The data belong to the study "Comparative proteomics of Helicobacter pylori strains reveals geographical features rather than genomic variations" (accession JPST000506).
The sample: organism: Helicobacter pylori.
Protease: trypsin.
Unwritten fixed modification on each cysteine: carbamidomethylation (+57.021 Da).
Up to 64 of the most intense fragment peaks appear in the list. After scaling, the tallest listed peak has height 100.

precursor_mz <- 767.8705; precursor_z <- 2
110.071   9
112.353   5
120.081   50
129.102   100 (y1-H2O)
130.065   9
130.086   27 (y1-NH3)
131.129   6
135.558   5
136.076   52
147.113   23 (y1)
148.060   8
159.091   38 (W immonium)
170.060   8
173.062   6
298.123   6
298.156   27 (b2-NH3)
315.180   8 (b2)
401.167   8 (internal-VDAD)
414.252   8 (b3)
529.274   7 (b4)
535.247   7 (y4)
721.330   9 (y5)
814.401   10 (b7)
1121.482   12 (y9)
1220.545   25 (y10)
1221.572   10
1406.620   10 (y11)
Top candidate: KWVDADVWQMEK
How sure: almost certain
Modified residues: none | Molecular formula: C70H103N17O20S | Error: -1.4 ppm | Explained intensity: 65% | Measured neutral mass: 1533.726 Da